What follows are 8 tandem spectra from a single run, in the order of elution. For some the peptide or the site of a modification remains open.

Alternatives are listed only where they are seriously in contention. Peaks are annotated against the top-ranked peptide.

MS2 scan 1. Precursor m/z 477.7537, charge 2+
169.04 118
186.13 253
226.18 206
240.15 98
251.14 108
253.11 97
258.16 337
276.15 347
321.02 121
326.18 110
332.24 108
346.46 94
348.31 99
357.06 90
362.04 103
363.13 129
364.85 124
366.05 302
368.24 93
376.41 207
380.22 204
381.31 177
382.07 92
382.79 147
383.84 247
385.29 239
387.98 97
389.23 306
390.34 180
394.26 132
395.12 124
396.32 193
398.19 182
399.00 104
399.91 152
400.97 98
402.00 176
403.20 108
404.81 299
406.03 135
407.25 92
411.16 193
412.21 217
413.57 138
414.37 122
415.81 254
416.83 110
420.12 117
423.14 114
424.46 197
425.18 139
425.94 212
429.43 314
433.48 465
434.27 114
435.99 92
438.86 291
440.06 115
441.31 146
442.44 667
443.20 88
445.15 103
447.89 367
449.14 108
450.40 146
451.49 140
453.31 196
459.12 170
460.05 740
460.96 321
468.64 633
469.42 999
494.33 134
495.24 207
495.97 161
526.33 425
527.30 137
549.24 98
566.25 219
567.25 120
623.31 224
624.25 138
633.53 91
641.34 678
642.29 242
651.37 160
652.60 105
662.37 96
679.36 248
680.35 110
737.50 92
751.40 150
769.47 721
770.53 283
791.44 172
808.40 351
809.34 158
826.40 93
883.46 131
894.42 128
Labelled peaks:
276.15 y2+ +EK
389.23 y3+ +I
526.33 y4+ +H
641.34 y5+ +N[+0.9840]
769.47 y6+ +K
883.46 y7+ +N
442.44 y7++
186.13 b2+ +AN
566.25 b5+ +KN[+0.9840]H
679.36 b6+ +I
808.40 b7+ +E
258.16 y2-H2O+
169.04 b2-NH3+
412.21 b4-NH3+
549.24 b5-NH3+
662.37 b6-NH3+
468.64 precursor-H2O++
527.30 y4+ 13C
642.29 y5+ 13C
680.35 b6+ 13C
770.53 y6+ 13C
809.34 b7+ 13C
Putative IDs: {"ANKN[+0.9840]HIEK": 0.99}
Precursor neutral mass: 953.493 Da

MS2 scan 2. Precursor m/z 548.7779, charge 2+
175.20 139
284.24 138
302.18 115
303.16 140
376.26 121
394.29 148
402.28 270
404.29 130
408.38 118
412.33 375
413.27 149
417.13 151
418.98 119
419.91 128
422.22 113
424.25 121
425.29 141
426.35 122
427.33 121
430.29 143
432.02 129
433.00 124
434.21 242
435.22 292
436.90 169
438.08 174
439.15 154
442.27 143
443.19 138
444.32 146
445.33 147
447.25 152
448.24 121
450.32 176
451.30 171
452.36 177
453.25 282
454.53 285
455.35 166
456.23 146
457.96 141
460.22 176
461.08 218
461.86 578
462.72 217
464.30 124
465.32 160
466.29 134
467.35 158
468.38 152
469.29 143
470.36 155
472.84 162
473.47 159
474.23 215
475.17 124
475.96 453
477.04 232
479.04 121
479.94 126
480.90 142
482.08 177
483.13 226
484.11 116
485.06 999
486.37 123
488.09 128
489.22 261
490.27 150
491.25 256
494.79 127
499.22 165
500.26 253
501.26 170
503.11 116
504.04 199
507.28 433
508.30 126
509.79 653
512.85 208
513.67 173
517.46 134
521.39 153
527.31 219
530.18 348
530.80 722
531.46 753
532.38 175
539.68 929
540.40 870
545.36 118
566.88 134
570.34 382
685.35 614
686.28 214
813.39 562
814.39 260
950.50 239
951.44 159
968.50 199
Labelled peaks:
284.24 y2+ +HK
412.33 y4+ +AG
527.31 y5+ +D
455.35 b4+
570.34 b5+ +N[+0.9840]
685.35 b6+ +D
813.39 b8+ +AG
950.50 b9+ +H
475.96 b9++
394.29 y4-H2O+
539.68 precursor-H2O++
686.28 b6+ 13C
814.39 b8+ 13C
951.44 b9+ 13C
Putative IDs: {"IRNAN[+0.9840]DAGHK": 0.80, "IRN[+0.9840]ANDAGHK": 0.10}
Localization is not certain.
Precursor neutral mass: 1095.541 Da

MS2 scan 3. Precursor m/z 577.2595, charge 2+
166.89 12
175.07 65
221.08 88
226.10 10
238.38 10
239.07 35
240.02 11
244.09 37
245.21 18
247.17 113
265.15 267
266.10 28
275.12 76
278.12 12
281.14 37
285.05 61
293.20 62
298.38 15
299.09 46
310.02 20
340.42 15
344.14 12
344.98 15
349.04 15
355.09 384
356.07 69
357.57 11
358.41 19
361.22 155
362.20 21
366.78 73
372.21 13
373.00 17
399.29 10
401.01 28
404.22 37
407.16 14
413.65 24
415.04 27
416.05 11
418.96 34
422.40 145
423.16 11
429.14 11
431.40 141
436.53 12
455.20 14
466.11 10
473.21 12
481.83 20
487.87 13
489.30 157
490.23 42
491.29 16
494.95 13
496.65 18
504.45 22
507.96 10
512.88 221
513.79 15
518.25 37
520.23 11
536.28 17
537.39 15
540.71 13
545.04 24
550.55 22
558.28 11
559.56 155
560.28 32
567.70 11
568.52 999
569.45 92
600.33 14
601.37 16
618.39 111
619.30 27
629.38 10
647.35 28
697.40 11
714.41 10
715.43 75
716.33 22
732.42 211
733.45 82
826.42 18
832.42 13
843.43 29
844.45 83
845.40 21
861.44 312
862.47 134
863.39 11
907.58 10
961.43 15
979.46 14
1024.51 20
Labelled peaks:
175.07 y1+ +R
361.22 y3+ +GE
489.30 y4+ +K
618.39 y5+ +E
732.42 y6+ +N
366.78 y6++
861.44 y7+ +E
431.40 y7++
1024.51 y8+ +Y
512.88 y8++
293.20 b2+ +EY
715.43 y6-NH3+
843.43 y7-H2O+
844.45 y7-NH3+
275.12 b2-H2O+
404.22 b3-H2O+
518.25 b4-H2O+
647.35 b5-H2O+
265.15 a2+
568.52 precursor-H2O++
362.20 y3+ 13C
490.23 y4+ 13C
619.30 y5+ 13C
716.33 y6-NH3+ 13C
733.45 y6+ 13C
845.40 y7-NH3+ 13C
862.47 y7+ 13C
Putative IDs: {"EYENEKGER": 0.99}
Precursor neutral mass: 1152.504 Da

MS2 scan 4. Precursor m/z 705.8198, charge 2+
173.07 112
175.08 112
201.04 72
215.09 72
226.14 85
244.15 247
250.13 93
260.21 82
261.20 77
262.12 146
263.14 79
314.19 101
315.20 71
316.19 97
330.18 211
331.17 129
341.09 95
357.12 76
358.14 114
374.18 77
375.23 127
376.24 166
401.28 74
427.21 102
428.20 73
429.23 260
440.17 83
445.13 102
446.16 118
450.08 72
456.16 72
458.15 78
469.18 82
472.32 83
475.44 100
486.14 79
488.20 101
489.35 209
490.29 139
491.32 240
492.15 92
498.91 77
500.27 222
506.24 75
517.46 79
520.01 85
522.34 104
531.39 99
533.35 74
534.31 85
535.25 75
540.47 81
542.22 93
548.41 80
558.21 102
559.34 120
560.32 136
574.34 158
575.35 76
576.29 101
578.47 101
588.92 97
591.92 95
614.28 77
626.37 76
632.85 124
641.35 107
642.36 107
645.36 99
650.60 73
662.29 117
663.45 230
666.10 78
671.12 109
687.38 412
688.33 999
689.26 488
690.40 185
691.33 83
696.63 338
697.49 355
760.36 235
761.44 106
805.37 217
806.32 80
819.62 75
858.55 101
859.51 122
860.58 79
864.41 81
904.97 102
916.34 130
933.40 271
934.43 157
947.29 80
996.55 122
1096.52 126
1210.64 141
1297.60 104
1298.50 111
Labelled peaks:
244.15 y2+ +PK
358.14 y3+ +N
489.35 y4+ +M
576.29 y5+ +S
805.37 y7+ +N[+0.9840]N
933.40 y8+ +Q
1096.52 y9+ +Y
1210.64 y10+ +N
1297.60 y11+ +S
201.04 b2+ +IS
226.14 y2-H2O+
472.32 y4-NH3+
559.34 y5-NH3+
173.07 a2+
696.63 precursor-H2O++
806.32 y7+ 13C
934.43 y8+ 13C
Putative IDs: {"ISNYQN[+0.9840]NSMNPK": 0.55, "ISNYQNN[+0.9840]SMNPK": 0.40}
Localization is not certain.
Precursor neutral mass: 1409.625 Da

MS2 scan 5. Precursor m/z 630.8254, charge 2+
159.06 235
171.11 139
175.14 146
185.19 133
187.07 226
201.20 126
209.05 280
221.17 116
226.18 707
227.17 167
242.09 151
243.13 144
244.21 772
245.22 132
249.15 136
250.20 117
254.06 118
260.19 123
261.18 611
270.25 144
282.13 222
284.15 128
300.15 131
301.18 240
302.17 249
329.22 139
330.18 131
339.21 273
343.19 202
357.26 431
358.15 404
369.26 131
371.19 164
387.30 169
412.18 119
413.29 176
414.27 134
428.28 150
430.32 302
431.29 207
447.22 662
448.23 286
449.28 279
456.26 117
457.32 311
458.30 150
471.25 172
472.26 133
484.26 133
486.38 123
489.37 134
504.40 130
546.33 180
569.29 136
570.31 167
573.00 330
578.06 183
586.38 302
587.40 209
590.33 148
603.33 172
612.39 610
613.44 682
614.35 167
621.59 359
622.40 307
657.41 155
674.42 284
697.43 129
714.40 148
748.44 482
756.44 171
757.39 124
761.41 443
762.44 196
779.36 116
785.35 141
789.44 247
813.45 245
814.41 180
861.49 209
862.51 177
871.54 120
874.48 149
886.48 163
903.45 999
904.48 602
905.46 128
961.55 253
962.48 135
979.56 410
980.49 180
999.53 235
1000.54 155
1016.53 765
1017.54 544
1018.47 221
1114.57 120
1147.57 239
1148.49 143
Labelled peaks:
261.18 y2+ +NK
447.22 y3+ +W
546.33 y4+ +V
674.42 y5+ +Q
789.44 y6+ +D
903.45 y7+ +N
1016.53 y8+ +I
573.00 y9++ +K
244.21 b2+ +DK
357.26 b3+ +I
471.25 b4+ +N
586.38 b5+ +D
714.40 b6+ +Q
813.45 b7+ +V
999.53 b8+ +W
657.41 y5-NH3+
886.48 y7-NH3+
226.18 b2-H2O+
339.21 b3-H2O+
569.29 b5-NH3+
329.22 a3+
621.59 precursor-H2O++
159.06 imm(W)
904.48 y7+ 13C
1000.54 b8+ 13C
1017.54 y8+ 13C
Putative IDs: {"DKINDQVWNK at M+1": 0.99}
Precursor neutral mass: 1259.636 Da (M+1 peak)

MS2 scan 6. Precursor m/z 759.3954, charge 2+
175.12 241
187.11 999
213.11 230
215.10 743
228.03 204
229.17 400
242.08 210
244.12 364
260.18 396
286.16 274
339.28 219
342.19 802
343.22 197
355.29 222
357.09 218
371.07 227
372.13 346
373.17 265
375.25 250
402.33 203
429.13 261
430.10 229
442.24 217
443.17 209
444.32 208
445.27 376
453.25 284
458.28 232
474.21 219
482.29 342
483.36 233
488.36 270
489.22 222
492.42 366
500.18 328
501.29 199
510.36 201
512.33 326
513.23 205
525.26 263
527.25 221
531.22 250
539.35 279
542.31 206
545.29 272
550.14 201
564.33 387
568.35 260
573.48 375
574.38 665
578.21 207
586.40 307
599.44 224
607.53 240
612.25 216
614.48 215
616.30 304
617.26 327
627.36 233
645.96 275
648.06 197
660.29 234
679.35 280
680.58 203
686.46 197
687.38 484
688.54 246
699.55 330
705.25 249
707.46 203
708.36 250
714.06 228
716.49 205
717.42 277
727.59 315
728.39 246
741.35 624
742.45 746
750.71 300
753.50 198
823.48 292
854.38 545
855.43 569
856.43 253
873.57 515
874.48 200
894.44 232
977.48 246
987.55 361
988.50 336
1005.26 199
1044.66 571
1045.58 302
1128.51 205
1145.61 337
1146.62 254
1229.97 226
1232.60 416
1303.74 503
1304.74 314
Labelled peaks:
260.18 y2+ +IK
375.25 y3+ +D
488.36 y4+ +L
616.30 y5+ +Q
687.38 y6+ +A
873.57 y8+ +N[+0.9840]A
987.55 y9+ +N
1044.66 y10+ +G
1145.61 y11+ +T
573.48 y11++
1232.60 y12+ +S
1303.74 y13+ +A
215.10 b2+ +TI
286.16 b3+ +A
474.21 b5+ +ST
531.22 b6+ +G
355.29 b4-H2O+
627.36 b7-H2O+
187.11 a2+
750.71 precursor-H2O++
688.54 y6+ 13C
874.48 y8+ 13C
1045.58 y10+ 13C
1146.62 y11+ 13C
1304.74 y13+ 13C
Putative IDs: {"TIASTGNN[+0.9840]AAQLDIK": 0.65, "TIASTGN[+0.9840]NAAQLDIK": 0.15, "TIASTGNNAAQ[+0.9840]LDIK": 0.10}
Localization is not certain.
Precursor neutral mass: 1516.776 Da

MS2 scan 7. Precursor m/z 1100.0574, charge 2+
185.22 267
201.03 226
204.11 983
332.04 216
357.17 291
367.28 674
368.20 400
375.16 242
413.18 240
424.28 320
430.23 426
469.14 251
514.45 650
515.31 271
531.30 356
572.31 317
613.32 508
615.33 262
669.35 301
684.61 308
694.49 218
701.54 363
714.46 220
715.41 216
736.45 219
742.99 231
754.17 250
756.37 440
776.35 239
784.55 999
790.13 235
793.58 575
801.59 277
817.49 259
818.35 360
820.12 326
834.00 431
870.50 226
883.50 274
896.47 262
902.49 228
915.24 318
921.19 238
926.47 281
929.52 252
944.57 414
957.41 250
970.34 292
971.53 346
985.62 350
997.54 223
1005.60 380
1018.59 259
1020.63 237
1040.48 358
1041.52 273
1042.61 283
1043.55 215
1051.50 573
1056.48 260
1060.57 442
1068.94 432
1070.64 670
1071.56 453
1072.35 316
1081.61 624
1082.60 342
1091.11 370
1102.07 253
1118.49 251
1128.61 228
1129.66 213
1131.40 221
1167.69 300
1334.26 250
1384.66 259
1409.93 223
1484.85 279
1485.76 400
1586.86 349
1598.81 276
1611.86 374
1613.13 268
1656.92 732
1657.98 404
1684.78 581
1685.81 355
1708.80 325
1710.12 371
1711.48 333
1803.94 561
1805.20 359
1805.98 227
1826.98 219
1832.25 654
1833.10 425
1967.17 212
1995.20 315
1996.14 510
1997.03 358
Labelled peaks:
204.11 y2+ +GK
367.28 y3+ +Y
514.45 y4+ +F
613.32 y5+ +V
714.46 y6+ +T
944.57 y8+ +TE
1128.61 y10+ +PS
870.50 y15++
1826.98 y16+ +S
572.31 b5+
971.53 b8+ +QDR
1070.64 b9+ +V
1167.69 b10+ +P
1484.85 b13+ +STE
742.99 b13++
793.58 b14++ +T
1684.78 b15+ +V
1995.20 b17+ +FY
926.47 y8-H2O+
515.31 y4+ 13C
1071.56 b9+ 13C
1685.81 b15+ 13C
Putative IDs: {"LEESLQDRVPSTETVFYGK at M+1": 0.99}
Precursor neutral mass: 2198.100 Da (M+1 peak)

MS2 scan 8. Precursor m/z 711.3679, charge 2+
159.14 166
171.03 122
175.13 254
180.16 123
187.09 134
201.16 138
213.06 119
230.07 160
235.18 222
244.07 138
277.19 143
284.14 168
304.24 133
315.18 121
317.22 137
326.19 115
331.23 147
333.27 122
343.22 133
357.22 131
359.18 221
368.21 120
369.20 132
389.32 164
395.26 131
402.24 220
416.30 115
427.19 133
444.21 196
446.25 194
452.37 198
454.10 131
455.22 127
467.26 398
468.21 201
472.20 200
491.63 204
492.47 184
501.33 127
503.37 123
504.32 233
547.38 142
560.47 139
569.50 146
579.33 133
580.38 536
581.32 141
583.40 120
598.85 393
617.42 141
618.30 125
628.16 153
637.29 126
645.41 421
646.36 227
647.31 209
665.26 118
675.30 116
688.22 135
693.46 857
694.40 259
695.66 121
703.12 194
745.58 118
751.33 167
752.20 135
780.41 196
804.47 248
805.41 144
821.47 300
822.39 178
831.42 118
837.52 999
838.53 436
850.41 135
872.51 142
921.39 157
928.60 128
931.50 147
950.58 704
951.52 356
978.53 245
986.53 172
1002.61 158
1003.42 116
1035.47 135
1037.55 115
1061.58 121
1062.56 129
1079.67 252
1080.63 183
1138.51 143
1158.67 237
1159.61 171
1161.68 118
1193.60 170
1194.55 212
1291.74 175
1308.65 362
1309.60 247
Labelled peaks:
175.13 y1+ +R
389.32 y3+ +IT
504.32 y4+ +D
617.42 y5+ +I
780.41 y6+ +Y
837.52 y7+ +G
950.58 y8+ +L
1079.67 y9+ +E
1193.60 y10+ +N
1308.65 y11+ +N[+0.9840]
343.22 b3+ +IN[+0.9840]N
472.20 b4+ +E
1061.58 y9-H2O+
1062.56 y9-NH3+
326.19 b3-NH3+
201.16 a2+
315.18 a3+
444.21 a4+
838.53 y7+ 13C
951.52 y8+ 13C
1080.63 y9+ 13C
1309.60 y11+ 13C
Putative IDs: {"IN[+0.9840]NELGYIDITR": 0.90, "INN[+0.9840]ELGYIDITR": 0.10}
Localization is not certain.
Precursor neutral mass: 1420.721 Da

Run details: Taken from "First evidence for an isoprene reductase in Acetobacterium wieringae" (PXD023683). Sample details: organism: enrichment culture (Acetobacterium wieringae and Comamonas sp.); material: cells; medium: H2/bicarbonate minimal medium; treatment: no isoprene; time: 10 days. Digestion enzyme: trypsin. Run on Orbitrap Fusion Lumos, fragmented with HCD. Fragments were measured at unit resolution, so match them within 0.5 m/z.